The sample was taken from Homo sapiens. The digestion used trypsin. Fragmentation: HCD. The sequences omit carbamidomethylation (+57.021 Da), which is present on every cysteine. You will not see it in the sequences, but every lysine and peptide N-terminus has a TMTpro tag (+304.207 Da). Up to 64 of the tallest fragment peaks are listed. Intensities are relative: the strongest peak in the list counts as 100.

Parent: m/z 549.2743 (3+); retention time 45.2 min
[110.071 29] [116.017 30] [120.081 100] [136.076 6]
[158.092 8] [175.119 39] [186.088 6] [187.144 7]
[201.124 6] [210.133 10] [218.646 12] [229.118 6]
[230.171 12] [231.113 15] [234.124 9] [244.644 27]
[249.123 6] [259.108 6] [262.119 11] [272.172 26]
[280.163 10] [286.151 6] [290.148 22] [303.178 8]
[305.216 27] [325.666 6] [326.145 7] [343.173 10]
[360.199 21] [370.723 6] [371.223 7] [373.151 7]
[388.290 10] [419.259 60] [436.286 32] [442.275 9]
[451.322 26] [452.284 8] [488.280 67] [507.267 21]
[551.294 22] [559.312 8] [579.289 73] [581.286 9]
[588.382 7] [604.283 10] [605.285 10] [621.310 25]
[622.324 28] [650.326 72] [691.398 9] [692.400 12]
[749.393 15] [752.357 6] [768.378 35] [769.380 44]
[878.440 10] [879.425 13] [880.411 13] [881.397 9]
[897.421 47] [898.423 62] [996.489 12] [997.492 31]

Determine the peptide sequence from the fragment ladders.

Neutral precursor mass: 1644.801 Da, from m/z 549.2743 at charge 3+.

The y-ion series, read from the C-terminus, with a start of 19.018 (water plus a proton):
y1 175.119: +156.101 = R
y2 303.178: +128.059 = Q
y3 360.199: +57.021 = G
y4 507.267: +147.068 = F
y5 621.310: +114.043 = N
y6 768.378: +147.068 = F
y7 897.421: +129.043 = E
y8 996.489: +99.068 = V
Whole peptide (MH+) minus the last y ion: 649.32 = an unassigned stretch

b ladder as read from the N-terminus, with a proton (1.007) as the base:
b1 419.259: +418.252 = N with the terminal +304.21
b2 579.289: +160.030 = C(+57.02)
b3 650.326: +71.037 = A
b4 749.393: +99.067 = V
b5 878.440: +129.047 = E

The match is NCAVEFNFGQR (calculated mass 1644.800 Da).

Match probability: 99%
Peak identities:
imm F	120.081
b2	579.289
b3	650.326
b1	419.259
y7	897.421
y1	175.119
y6	768.378
a3	622.324
tag ion	305.216
y5	621.310
a2	551.294
y3	360.199
y4	507.267
b4	749.393
y8	996.489
internal FN	262.119
y3-NH3	343.173
y5-NH3	604.283
b5	878.440
internal FN-CO	234.124
y1-NH3	158.092
y2	303.178
internal VE	229.118
internal VE-CO	201.124
y2-NH3	286.151
internal GQ	186.088